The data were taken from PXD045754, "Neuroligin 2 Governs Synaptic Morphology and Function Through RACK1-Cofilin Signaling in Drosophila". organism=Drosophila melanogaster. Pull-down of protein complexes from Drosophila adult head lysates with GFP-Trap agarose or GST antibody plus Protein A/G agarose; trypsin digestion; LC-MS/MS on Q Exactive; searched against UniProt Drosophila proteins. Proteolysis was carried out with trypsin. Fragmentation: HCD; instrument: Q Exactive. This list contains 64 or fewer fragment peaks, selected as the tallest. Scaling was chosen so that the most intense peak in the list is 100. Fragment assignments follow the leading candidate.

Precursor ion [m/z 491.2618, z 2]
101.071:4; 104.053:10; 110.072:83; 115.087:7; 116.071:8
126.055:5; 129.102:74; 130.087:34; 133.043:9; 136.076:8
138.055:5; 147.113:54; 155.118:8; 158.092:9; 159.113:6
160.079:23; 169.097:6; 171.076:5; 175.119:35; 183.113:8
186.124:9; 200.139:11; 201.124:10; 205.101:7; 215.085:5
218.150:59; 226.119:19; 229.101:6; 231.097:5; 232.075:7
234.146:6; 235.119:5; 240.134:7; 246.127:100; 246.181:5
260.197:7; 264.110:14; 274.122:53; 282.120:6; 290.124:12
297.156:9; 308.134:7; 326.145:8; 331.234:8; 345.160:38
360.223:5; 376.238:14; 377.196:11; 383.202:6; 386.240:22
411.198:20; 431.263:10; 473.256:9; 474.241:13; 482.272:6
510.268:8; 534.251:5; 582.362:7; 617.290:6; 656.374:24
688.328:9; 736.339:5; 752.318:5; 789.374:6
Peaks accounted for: 101.071 imm. Q, 110.072 imm. H, 129.102 y1-18, 130.087 y1-17, 147.113 y1, 171.076 b2-18, 246.181 y2, 297.156 PQA internal, 308.134 b3-18, 326.145 b3, 360.223 y3, 411.198 PQAN internal, 431.263 y4, 510.268 PQANV internal, 656.374 y6, 736.339 b7
Match: STHPQANVK
Probability correct: 90%
Modified residues: none
Molecular formula: C41H68N14O14
Calculated mass: 980.5039 Da
Precursor error: +5.2 ppm
Intensity explained: 35%
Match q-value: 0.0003
Source protein: Phosphotransferase (Hex-C, Q7JYW9)
Taxon: Drosophila melanogaster